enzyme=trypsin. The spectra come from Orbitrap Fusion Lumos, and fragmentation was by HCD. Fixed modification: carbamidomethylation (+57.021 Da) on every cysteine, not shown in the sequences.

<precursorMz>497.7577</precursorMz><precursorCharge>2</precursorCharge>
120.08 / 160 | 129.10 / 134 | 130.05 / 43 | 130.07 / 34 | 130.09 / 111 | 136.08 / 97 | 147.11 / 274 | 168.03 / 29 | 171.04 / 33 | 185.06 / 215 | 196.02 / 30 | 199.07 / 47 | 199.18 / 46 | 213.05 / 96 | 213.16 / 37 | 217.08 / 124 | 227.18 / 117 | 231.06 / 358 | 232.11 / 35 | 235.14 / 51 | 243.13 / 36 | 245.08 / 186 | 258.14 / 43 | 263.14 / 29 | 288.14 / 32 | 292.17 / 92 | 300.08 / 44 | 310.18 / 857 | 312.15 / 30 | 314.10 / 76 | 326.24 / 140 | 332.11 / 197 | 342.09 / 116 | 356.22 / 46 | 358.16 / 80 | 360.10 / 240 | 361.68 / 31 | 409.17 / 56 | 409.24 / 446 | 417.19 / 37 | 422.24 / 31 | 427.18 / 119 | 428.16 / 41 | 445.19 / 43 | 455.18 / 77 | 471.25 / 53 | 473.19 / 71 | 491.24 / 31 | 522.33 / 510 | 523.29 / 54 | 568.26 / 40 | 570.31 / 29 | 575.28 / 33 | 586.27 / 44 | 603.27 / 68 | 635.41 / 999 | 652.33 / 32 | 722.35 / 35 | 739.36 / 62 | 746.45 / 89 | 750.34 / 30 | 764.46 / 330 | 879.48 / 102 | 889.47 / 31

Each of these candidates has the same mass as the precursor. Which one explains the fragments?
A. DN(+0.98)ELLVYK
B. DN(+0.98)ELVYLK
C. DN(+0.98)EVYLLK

Candidate A.

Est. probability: 0.99
Labelled peaks: y1 at 147.11; y2 at 310.18; y3 at 409.24; y4 at 522.33; y5 at 635.41; y6 at 764.46; y7 at 879.48; b2 at 231.06; b3 at 360.10; b4 at 473.19; b5 at 586.27; y1-H2O at 129.10; y1-NH3 at 130.09; y2-H2O at 292.17; y6-H2O at 746.45; b2-H2O at 213.05; b3-H2O at 342.09; b4-H2O at 455.18; b5-H2O at 568.26; a3 at 332.11; a4 at 445.19; int. LL-CO at 199.18; int. LV at 213.16; int. N(+0.98)E-CO at 217.08; int. LL at 227.18; int. VY-CO at 235.14; int. EL at 243.13; int. N(+0.98)E at 245.08; int. VY at 263.14; int. LLV at 326.24; int. ELL at 356.22; int. N(+0.98)EL at 358.16; int. N(+0.98)ELL at 471.25; imm. Y at 136.08